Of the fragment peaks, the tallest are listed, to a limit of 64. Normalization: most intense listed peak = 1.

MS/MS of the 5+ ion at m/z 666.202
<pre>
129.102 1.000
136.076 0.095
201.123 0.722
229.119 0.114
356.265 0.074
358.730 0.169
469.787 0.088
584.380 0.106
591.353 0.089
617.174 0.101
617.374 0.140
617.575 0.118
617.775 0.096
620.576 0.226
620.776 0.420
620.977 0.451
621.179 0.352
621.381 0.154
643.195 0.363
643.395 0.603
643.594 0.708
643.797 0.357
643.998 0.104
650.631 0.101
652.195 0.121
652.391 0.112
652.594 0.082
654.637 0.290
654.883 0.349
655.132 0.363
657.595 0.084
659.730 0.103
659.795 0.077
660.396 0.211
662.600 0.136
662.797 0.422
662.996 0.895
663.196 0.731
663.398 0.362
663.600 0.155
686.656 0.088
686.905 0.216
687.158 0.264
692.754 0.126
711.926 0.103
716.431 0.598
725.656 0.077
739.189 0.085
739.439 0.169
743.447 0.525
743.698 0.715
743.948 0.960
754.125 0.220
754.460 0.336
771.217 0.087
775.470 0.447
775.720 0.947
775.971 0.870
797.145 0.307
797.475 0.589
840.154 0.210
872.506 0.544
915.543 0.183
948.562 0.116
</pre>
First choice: DIKKVKPEEIAVPRLQSPLNILERRKSVA
Conf.: 90%
Also possible: none found
Formula: C148H260N44O42; Share of listed intensity explained: 51%; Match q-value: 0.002; Protein's organism: Trichoplusia ni
Annotation: 201.123: a2, 229.119: b2, 358.730: y6^2, 469.787: b8^2, 584.380: b5, 620.576: y27^5, 620.776: y27^5 M+1, 620.977: y27^5 M+2, 621.179: y27^5 M+3, 643.195: y28^5, 643.395: y28^5 M+1, 643.594: y28^5 M+2, 643.797: y28^5 M+3, 659.730: y17^3, 662.600: precursor-18^5, 662.797: precursor-17^5, 662.996: precursor-17^5 M+1, 663.196: precursor-17^5 M+2, 663.398: precursor-17^5 M+3, 692.754: y18^3, 716.431: y19^3, 754.125: y20^3, 754.460: y20^3 M+1, 797.145: y21^3, 797.475: y21^3 M+1, 840.154: y22^3, 872.506: y23^3

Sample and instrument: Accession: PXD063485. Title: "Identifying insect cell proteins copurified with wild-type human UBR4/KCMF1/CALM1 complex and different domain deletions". Organism(s): Trichoplusia ni. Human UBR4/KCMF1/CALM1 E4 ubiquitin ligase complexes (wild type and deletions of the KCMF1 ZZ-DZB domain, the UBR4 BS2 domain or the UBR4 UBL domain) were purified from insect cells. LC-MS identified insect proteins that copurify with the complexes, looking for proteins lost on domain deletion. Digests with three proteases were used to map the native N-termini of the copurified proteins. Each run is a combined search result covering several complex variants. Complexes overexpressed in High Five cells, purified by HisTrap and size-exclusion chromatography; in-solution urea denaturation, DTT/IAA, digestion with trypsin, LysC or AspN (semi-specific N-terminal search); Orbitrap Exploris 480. Digestion: Asp-N. Note that the data were acquired on Orbitrap Exploris 480 with HCD fragmentation.